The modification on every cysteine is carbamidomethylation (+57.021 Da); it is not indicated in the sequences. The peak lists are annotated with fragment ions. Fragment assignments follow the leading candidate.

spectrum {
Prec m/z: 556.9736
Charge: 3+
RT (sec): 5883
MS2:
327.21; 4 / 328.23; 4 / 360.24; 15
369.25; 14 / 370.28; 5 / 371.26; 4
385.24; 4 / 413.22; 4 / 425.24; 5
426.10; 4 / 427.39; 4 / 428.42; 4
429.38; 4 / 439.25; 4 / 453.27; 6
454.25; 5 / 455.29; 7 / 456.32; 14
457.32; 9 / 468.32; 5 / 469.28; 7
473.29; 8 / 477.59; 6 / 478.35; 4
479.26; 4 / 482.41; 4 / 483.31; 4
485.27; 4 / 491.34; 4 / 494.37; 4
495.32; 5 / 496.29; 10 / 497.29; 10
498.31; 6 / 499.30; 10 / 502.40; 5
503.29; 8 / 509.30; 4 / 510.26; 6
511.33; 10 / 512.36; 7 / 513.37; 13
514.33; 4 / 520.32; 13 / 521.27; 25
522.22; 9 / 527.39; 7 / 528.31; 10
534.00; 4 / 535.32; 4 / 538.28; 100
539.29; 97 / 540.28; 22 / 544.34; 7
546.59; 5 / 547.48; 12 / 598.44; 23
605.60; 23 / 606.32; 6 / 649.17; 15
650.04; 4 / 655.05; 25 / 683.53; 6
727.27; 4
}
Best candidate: no confident match
Observed mass: 1667.899 Da

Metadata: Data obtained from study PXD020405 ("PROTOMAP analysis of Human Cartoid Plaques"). The sample is from Homo sapiens. The sample: material: carotid atherosclerotic plaque tissue; clinical group: carotid atherosclerosis; method: SDS-PAGE in-gel tryptic digest, label-free LC-MS/MS; fraction: gel band 18. Peptides were produced with trypsin as the protease. Fragmentation mode: CID. Fragment m/z values are accurate only to about 0.5.